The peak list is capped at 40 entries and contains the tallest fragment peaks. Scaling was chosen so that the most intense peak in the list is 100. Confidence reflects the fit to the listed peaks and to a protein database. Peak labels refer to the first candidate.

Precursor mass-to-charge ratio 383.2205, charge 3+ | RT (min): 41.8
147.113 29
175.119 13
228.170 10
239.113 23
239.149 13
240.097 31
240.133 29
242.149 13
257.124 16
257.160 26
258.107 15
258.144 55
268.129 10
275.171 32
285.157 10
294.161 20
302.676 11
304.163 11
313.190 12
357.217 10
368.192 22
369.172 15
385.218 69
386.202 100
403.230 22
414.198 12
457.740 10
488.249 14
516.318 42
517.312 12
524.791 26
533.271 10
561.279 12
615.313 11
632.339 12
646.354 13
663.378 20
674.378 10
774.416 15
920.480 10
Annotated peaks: {"y1": 147.113, "b2": 228.170, "internal EQ-H2O": 240.097, "internal LQ": 242.149, "internal QQ": 257.124, "y2-H2O": 257.160, "internal EQ": 258.107, "y2-NH3": 258.144, "y2": 275.171, "b3": 357.217, "y3-H2O": 385.218, "y3-NH3": 386.202, "y3": 403.230, "y4": 516.318, "y8^2": 524.791, "internal KEQF": 533.271, "b5-NH3": 615.313, "b5": 632.339, "y5-NH3": 646.354, "y5": 663.378, "y6-NH3": 774.416, "y7": 920.480}
Sequence: VKEQFLQQK
Confidence: 0.99
Alternatives: none
Chemical formula: C52H86N14O15 | Theoretical neutral mass: 1146.6397 Da | Precursor error: -0.0 ppm | Cleavages seen: 8 of 8 | Measured neutral mass: 1146.640 Da | Stretches of unproven order: none

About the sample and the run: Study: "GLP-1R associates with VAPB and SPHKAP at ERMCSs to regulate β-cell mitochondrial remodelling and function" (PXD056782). The material is from Rattus norvegicus. Anti-FLAG bead pull-down of SNAP/FLAG-hGLP-1R from INS-1 832/3 lysates; on-bead trypsin digestion in 1 M urea, C18 desalting; nano-LC on 75 cm C18 column, 90 min gradient; Q Exactive positive-mode DDA top-12 HCD. Sample details: material: beta cell line (insulinoma cells); extract: anti-FLAG co-immunoprecipitate, on-bead tryptic digest. Protein digestion was performed with trypsin. Data were collected with HCD fragmentation on Q Exactive.